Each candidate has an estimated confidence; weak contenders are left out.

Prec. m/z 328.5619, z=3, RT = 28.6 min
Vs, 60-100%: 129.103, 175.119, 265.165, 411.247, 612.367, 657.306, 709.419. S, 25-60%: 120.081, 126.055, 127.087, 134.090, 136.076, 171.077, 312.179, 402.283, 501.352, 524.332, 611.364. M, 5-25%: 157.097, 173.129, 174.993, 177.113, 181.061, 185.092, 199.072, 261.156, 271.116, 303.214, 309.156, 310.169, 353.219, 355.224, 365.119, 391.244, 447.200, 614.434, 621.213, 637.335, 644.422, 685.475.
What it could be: {"KVAAIVVKR": "confident, 99%"}
PTMs: none
Molecular formula: C45H86N14O10
Monoisotopic mass: 982.6651 Da
Precursor error: -1.3 ppm
Bonds covered: 6 of 8
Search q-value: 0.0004
Organism: Homo sapiens
Precursor neutral mass: 982.664 Da
Residues whose order the peaks leave open: K1-A3
Peaks accounted for: 175.119 (y_1), 303.214 (y_2), 402.283 (y_3), 501.352 (y_4), 614.434 (y_5), 685.475 (y_6), 353.219 (b_4-NH3), 177.113 (b_4-NH3²⁺)

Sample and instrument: In terms of species, the sample is from Homo sapiens. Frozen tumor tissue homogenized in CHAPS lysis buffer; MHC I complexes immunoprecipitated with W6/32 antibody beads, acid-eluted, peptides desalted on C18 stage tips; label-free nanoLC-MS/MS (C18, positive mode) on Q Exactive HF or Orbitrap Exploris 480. Sample details: material: lung tumor tissue; clinical group: non-small cell lung carcinoma; extract: MHC class I immunoprecipitation (W6/32), eluted peptides. These peptides were analyzed without prior protease digestion.